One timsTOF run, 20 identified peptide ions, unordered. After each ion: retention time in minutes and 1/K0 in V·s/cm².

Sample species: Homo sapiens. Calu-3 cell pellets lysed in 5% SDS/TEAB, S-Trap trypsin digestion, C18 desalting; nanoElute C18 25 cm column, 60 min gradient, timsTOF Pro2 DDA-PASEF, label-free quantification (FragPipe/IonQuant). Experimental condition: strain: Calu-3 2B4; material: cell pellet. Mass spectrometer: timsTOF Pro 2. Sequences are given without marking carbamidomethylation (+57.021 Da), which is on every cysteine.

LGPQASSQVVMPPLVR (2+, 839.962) RT 40.6 min; 1/K0 = 1.097
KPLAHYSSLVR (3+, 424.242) RT 15.4 min; 1/K0 = 0.791
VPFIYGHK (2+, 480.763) RT 21.2 min; 1/K0 = 0.829
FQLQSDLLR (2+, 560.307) RT 38.4 min; 1/K0 = 0.917
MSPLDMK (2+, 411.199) RT 24.3 min; 1/K0 = 0.770
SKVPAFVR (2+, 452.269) RT 16.5 min; 1/K0 = 0.804
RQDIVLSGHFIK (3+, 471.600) RT 25.9 min; 1/K0 = 0.806
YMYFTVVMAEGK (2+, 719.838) RT 43.6 min; 1/K0 = 1.012
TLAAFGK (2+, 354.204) RT 18.8 min; 1/K0 = 0.733
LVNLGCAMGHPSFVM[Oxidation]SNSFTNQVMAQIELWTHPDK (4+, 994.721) RT 53.7 min; 1/K0 = 1.092
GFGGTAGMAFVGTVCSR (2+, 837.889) RT 39.9 min; 1/K0 = 1.077
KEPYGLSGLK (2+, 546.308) RT 22.3 min; 1/K0 = 0.856
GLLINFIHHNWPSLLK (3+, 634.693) RT 47.7 min; 1/K0 = 0.953
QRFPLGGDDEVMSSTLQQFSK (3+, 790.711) RT 43.0 min; 1/K0 = 0.947
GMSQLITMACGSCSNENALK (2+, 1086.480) RT 39.8 min; 1/K0 = 1.207
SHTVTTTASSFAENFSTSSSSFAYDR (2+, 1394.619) RT 38.8 min; 1/K0 = 1.353
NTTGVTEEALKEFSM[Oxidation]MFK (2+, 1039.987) RT 50.1 min; 1/K0 = 1.308
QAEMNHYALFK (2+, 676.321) RT 25.9 min; 1/K0 = 0.983
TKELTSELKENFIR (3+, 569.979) RT 29.1 min; 1/K0 = 0.868
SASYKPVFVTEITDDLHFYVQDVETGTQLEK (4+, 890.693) RT 52.1 min; 1/K0 = 1.132